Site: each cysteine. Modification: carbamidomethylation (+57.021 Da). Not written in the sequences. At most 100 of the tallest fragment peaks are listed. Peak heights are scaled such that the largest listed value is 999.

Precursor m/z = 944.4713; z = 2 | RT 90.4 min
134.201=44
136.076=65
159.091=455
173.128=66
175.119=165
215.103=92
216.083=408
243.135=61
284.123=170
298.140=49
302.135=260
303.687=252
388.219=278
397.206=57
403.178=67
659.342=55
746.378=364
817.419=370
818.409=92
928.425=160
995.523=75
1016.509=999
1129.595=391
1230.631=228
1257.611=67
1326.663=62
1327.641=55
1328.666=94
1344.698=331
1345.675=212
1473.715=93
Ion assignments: 175.119 = y1, 659.342 = y5, 746.378 = y6, 817.419 = y7, 1016.509 = y9, 1129.595 = y10, 1230.631 = y11, 1344.698 = y12, 1473.715 = y13, 215.103 = b2, 302.135 = b3, 1326.663 = y12-H2O, 1327.641 = y12-NH3, 284.123 = b3-H2O, 397.206 = b4-H2O, 243.135 = internal LE
Candidates:
#1 VDSLENTLAQASQNLER [99%]
Modifications: none
Calculated mass: 1886.9334 Da
Precursor mass error: -2.8 ppm
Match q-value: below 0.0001
Precursor neutral mass: 1886.928 Da

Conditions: The sample analysed here came from Streptococcus mutans serotype C. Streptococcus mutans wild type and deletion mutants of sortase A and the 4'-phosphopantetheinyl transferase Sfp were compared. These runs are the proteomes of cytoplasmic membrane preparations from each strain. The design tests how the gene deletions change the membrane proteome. The sample: material: cytoplasmic membrane; medium: Terleckyj defined medium; genotype: wild type. Digestion protease: trypsin. The instrument was Q Exactive HF.